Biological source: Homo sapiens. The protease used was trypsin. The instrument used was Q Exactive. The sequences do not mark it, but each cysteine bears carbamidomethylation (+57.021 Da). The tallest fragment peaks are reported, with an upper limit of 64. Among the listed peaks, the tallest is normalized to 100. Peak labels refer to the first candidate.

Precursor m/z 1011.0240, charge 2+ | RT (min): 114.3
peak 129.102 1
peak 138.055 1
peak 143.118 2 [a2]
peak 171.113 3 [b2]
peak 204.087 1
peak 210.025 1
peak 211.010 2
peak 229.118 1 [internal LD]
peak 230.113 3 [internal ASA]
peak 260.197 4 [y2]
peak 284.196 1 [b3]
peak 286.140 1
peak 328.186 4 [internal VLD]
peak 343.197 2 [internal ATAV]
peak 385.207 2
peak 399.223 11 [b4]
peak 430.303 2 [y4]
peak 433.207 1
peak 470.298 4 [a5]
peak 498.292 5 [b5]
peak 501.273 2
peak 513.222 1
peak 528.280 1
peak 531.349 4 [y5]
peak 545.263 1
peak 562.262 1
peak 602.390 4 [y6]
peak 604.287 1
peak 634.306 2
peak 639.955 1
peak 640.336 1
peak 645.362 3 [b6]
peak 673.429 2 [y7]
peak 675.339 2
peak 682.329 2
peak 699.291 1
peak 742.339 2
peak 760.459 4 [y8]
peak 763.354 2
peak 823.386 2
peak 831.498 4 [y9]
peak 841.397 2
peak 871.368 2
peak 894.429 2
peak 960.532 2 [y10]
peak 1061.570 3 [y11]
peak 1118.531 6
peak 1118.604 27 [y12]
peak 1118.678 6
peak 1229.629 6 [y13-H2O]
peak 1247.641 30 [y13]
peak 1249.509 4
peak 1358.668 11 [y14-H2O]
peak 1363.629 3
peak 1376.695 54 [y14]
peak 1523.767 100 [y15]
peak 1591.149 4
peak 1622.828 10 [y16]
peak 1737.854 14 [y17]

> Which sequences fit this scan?
AVLDVFEEGTEASAATAVKI, probability 0.99